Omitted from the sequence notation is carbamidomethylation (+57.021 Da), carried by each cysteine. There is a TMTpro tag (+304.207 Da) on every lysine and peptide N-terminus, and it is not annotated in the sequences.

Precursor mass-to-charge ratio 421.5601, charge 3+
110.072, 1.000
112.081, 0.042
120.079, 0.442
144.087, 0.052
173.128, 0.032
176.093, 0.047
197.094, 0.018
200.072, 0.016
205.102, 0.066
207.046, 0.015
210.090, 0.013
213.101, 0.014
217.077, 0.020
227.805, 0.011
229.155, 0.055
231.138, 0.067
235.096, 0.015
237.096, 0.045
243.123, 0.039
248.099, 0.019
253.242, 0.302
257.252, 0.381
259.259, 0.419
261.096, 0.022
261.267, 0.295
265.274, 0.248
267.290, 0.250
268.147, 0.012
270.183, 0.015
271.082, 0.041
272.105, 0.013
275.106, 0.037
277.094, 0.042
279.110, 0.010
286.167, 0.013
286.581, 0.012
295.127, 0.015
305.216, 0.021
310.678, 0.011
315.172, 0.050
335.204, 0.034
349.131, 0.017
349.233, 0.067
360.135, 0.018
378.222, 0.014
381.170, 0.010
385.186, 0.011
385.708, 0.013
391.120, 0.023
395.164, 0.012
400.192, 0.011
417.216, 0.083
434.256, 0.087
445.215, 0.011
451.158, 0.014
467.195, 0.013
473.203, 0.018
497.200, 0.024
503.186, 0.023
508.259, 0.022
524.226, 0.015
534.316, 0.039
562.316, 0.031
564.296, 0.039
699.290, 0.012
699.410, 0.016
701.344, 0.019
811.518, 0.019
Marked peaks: y3 (417.216), y4 (564.296), y5 (701.344), b1 (434.256), b2 (562.316), y3-NH3 (400.192), a2 (534.316), imm H (110.072), imm F (120.079), cleaved tag (305.216)
Putative peptide: EQHFNQR (confidence 75%)

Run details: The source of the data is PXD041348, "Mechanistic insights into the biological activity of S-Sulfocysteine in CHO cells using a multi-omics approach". The sample originates from Cricetulus griseus. Sample conditions: run type: fraction series; strain: CHO-K1 GS; material: cells; extract: tryptic peptides, high pH reversed-phase fraction; fraction: fraction 2. The proteins had been digested by trypsin. MS/MS acquired on timsTOF Pro.